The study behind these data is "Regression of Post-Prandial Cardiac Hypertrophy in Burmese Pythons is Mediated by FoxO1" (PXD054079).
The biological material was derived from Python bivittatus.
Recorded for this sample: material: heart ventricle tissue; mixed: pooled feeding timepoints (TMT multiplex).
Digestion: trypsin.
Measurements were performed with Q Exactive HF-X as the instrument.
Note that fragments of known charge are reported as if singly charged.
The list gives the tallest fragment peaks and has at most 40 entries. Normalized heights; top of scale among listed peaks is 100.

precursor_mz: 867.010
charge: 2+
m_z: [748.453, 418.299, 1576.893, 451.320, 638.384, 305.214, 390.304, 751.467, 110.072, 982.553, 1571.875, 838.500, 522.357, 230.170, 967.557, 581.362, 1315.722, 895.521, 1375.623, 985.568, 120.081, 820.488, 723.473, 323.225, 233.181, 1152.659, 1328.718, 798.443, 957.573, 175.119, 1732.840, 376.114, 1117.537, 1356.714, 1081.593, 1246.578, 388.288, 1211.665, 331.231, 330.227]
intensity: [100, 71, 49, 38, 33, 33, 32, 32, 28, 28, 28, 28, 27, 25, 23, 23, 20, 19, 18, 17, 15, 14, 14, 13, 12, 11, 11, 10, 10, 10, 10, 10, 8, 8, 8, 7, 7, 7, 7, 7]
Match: (tmtpro)-IYGISFPEAK(tmtpro)
Match confidence: high, 99%
Modifications: a TMTpro tag on the N-terminus and a TMTpro tag on K10
Molecular formula: C70[13C]14H131N13[15N]4O21
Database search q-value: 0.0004
Neutral mass: 1732.005 Da
Peak labels:
748.453,y4
418.299,b1
451.320,y1
638.384,b3
305.214,cleaved tag
390.304,a1
751.467,b4
982.553,y6
838.500,b5
522.357,y2
967.557,b6-H2O
581.362,b2
1315.722,y9
895.521,y5
985.568,b6
120.081,Imm-F
820.488,b5-H2O
723.473,a4
1152.659,y8
957.573,a6
1211.665,b8